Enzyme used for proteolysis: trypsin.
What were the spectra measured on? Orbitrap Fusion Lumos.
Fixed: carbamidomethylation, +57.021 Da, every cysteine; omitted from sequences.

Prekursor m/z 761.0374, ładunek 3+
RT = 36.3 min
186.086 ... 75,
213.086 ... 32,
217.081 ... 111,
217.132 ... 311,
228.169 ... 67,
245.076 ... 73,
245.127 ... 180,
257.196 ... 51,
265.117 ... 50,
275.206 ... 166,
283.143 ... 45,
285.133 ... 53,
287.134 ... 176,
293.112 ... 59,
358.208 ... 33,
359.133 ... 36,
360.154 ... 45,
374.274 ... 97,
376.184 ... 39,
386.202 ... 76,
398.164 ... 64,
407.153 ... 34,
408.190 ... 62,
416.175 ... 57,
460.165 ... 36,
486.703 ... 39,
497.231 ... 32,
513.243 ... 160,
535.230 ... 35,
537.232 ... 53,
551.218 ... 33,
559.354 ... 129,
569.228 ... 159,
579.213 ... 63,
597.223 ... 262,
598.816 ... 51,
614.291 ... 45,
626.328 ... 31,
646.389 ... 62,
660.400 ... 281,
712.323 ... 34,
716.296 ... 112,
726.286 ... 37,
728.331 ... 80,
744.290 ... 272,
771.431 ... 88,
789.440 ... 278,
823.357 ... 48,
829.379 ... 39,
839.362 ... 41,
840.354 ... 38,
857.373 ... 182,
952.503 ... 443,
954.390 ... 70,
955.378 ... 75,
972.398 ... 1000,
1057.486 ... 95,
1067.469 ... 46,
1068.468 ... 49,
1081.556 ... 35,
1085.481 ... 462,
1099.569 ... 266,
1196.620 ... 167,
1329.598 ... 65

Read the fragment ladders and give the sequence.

Given a precursor m/z of 761.0374 and a charge of 3+, the neutral mass equals 2280.090 Da.

From the C-terminus, the y series, with water plus one proton (19.018) as its origin:
y2 275.206: +256.188 = a gap consistent with K + K
y3 374.274: +99.068 = V
y5 559.354: +185.080 = perhaps A + N, or G + Q (order unknown)
y6 660.400: +101.046 = T
y7 789.440: +129.040 = E
y8 952.503: +163.063 = Y
y9 1099.569: +147.066 = F
y10 1196.620: +97.051 = P
Remainder from the last y ion to MH+: 1084.48 = a gap that this step does not resolve

b ions in order from the N-terminus, measured from a proton (1.007):
b2 245.076: +244.069 = perhaps D + E, or M(+15.99) + P (order unknown)
b4 460.165: +215.089 = perhaps N + T, or Q + S (order unknown)
b5 597.223: +137.058 = H
b6 744.290: +147.067 = F
b7 857.373: +113.083 = L/I
b8 972.398: +115.025 = D
b9 1085.481: +113.083 = L/I
b11 1329.598: +244.117 = perhaps F + P, or L/I + M (order unknown)

What the steps support is <gap 244.069><gap 215.089>HFLDLPFYET<gap 185.080>V<gap 256.188>; they leave the rest open. L is written for L/I.

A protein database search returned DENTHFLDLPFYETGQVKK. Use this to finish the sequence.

Gap 244.069 -> DE (244.070)
Gap 215.089 -> NT (215.091)
Gap 185.080 -> GQ (185.080)
Gap 256.188 -> KK (256.190)
Its calculated mass is 2280.106 Da, and the precursor gives 2280.090.

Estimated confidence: 0.99
Fragment matches:
  972.398 b8
  1085.481 b9
  952.503 y8
  217.132 internal PF-CO
  660.400 y6
  789.440 y7
  744.290 b6
  1099.569 y9
  597.223 b5
  857.373 b7
  245.127 internal PF
  287.134 internal TGQ
  1196.620 y10
  275.206 y2
  513.243 internal HFLD
  569.228 a5
  559.354 y5
  716.296 a6
  217.081 a2
  374.274 y3
  1057.486 a9
  771.431 y7-H2O
  386.202 internal TGQV
  186.086 internal GQ
  955.378 b8-NH3
  245.076 b2
  954.390 b8-H2O
  228.169 internal VK
  1329.598 b11
  579.213 b5-H2O
  408.190 internal PFY
  293.112 internal YE
  416.175 internal ETGQ
  285.133 internal HF
  537.232 internal PFYE
  598.816 y10²⁺
  257.196 y2-H2O
  265.117 internal YE-CO
  1068.468 b9-H2O iso1
  1067.469 b9-H2O
  839.362 b7-H2O
  829.379 a7
  376.184 internal FLD
  486.703 b8²⁺
  840.354 b7-NH3
  726.286 b6-H2O
  460.165 b4
  1081.556 y9-H2O
  358.208 internal LPF